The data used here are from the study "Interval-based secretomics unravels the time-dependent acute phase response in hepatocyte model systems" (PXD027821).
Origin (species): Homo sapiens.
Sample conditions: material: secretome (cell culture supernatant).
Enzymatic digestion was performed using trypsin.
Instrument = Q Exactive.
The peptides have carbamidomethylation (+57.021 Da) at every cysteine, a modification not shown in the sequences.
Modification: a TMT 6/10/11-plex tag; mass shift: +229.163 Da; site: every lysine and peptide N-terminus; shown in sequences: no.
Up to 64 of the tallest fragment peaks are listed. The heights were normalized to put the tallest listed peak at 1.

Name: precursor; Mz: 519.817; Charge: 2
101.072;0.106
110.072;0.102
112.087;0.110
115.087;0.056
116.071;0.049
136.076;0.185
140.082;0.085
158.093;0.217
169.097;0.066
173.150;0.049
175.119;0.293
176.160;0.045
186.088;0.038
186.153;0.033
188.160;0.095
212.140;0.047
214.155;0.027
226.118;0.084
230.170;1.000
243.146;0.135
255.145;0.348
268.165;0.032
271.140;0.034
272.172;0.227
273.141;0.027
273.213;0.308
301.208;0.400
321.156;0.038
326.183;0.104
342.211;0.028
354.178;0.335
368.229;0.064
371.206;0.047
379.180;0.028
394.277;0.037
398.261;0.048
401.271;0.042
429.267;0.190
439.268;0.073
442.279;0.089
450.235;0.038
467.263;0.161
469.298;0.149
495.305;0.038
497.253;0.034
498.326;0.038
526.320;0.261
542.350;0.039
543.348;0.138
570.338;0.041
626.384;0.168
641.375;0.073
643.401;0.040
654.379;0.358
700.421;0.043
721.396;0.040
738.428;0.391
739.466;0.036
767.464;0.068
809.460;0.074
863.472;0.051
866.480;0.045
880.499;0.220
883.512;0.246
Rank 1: APAGQLPR
How sure: 0.99
Modifications: only the fixed ones | Share of listed intensity explained: 67% | Protein: DNA replication licensing factor MCM3 (MCM3, P25205) | Species: Homo sapiens | Measured neutral mass: 1037.619 Da
Explained peaks:
* 101.07 = imm(Q)
* 112.09 = imm(R-17)
* 158.09 = y1-17
* 169.10 = int PA
* 175.12 = y1
* 186.09 = int GQ
* 226.12 = int PAG
* 230.17 = tag ion
* 255.15 = y2-17
* 272.17 = y2
* 273.21 = a1
* 301.21 = b1
* 354.18 = int PAGQ
* 368.23 = y3-17
* 398.26 = b2
* 467.26 = int PAGQL
* 469.30 = b3
* 495.31 = y4-18
* 498.33 = a4
* 526.32 = b4
* 570.34 = y5
* 626.38 = a5
* 641.38 = y6
* 654.38 = b5
* 721.40 = y7-17
* 738.43 = y7
* 739.47 = a6
* 767.46 = b6